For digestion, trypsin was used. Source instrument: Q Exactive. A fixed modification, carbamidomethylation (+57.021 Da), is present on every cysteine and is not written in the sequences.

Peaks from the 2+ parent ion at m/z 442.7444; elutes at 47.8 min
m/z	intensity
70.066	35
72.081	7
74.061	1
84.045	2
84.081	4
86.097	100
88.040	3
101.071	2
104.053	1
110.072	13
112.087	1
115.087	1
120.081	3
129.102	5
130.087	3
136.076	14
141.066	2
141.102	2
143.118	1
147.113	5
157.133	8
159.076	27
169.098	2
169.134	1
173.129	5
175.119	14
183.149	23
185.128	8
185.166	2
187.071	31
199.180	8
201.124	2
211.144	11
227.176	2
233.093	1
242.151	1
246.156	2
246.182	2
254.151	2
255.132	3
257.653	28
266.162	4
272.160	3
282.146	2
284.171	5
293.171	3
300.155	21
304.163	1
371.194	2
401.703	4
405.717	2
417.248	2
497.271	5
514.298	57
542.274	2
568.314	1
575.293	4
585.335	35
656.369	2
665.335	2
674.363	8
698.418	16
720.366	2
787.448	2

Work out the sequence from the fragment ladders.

Taking the precursor at m/z 442.7444 with its charge of 2+, we get a neutral mass of 883.474 Da.

y series | from C-terminus | start H2O + H+ (19.018):
y1 175.119: +156.101 = R
y2 304.163: +129.044 = E
y3 417.248: +113.085 = L/I
y4 514.298: +97.050 = P
y5 585.335: +71.037 = A
y6 698.418: +113.083 = L/I
Taking the last y ion from MH+ leaves 186.06 = possibly W, or A + D, or E + G (order not shown)

b series, N-terminal end first, starting from the mass of a proton (1.007):
b? 187.071: +186.064 = possibly W, or A + D, or E + G (order not shown)
b? 300.155: +113.084 = L/I
b? 371.194: +71.039 = A

What the steps support is (186.064 Da)LAPLER; they leave the rest open. L is written for L/I.

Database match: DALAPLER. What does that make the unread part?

186.064: DA, 186.064 by calculation
Calculated mass 883.476 Da; observed 883.474 Da.

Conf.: 0.99
Peak identities: 70.07 (immonium P) | 84.05 (immonium E-H2O) | 86.10 (immonium L/I) | 88.04 (a1) | 112.09 (immonium R-NH3) | 141.10 (internal AP-CO) | 157.13 (internal AL-CO) | 159.08 (a2) | 169.10 (internal AP) | 175.12 (y1) | 183.15 (internal PL-CO) | 185.13 (internal AL) | 187.07 (b2) | 211.14 (internal PL) | 257.65 (y4^2) | 272.16 (a3) | 282.15 (b3-H2O) | 293.17 (y5^2) | 300.16 (b3) | 304.16 (y2) | 371.19 (b4) | 417.25 (y3) | 497.27 (y4-NH3) | 514.30 (y4) | 568.31 (y5-NH3) | 585.34 (y5) | 698.42 (y6)